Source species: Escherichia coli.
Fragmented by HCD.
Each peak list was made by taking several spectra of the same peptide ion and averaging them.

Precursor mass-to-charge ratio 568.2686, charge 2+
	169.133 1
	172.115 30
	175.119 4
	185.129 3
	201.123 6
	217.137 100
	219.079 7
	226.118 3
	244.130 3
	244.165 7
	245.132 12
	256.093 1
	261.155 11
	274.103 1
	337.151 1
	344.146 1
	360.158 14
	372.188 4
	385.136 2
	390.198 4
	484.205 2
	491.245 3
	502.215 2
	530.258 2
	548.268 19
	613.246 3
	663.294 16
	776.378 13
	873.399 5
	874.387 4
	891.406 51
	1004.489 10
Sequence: MIDLDGTENK 99%
Modified residues: none
Elemental formula: C46H78N12O19S
Theoretical neutral mass: 1134.5227 Da
Intensity explained: 79%
Bonds covered: 8 of 9
Explained peaks:
mz,ion
217.137,a(2)
244.130,y(2)-NH3
245.132,b(2)
256.093,DGT-H2O internal
261.155,y(2)
274.103,DGT internal
344.146,DLD internal
360.158,b(3)
372.188,y(3)-H2O
390.198,y(3)
491.245,y(4)
530.258,y(5)-H2O
548.268,y(5)
663.294,y(6)
776.378,y(7)
873.399,y(8)-H2O
891.406,y(8)
1004.489,y(9)